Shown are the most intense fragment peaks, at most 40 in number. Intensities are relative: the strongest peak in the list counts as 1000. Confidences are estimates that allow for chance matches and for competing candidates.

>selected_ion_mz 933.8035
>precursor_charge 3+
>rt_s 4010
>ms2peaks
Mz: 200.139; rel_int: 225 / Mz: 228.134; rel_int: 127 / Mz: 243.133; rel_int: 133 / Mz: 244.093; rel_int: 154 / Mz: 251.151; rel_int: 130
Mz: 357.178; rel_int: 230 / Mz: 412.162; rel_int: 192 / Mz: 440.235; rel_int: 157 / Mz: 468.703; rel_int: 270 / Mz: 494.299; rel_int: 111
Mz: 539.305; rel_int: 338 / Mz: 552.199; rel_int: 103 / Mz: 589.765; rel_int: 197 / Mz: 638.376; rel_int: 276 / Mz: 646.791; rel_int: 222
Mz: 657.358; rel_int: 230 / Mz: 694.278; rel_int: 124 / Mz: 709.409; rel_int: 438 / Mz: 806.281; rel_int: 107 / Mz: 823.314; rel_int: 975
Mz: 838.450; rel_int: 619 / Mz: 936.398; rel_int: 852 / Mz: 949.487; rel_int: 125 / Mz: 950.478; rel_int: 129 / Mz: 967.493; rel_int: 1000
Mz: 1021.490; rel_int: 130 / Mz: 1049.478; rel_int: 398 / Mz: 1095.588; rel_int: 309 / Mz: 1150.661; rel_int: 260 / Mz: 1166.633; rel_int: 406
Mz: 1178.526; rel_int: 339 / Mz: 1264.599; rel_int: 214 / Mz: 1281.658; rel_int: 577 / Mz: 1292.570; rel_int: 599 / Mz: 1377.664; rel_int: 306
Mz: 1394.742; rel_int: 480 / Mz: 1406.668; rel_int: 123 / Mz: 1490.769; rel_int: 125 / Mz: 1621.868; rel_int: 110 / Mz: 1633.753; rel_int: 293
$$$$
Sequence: C(pyrocam)HRDAAEILENILDAKEEAVVQHR, favoured, 70%
Marked peaks:
440.235  y3
539.305  y4
638.376  y5
709.409  y6
838.450  y7
967.493  y8
1095.588  y9
1166.633  y10
1281.658  y11
1394.742  y12
1621.868  y14
552.199  b4
694.278  b6
823.314  b7
412.162  b7^2
936.398  b8
468.703  b8^2
1049.478  b9
1178.526  b10
589.765  b10^2
1292.570  b11
646.791  b11^2
1633.753  b14
949.487  y8-H2O
950.478  y8-NH3
806.281  b7-NH3
1021.490  a9
200.139  int AK
228.134  int NI
243.133  int EI
244.093  int EN
357.178  int LEN

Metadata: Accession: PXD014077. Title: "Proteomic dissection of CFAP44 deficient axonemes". Organism(s): Leishmania mexicana MHOM/GT/2001/U1103. Sample details: strain: MHOM/GT/2001/U1103 Cas9 T7; material: flagellar skeletons (axonemes) of promastigotes; genotype: parental (Cas9 T7); extract: detergent- and salt-insoluble flagellar skeleton fraction. Proteolysis was carried out with trypsin. The spectra come from Q Exactive, and fragmentation was by HCD.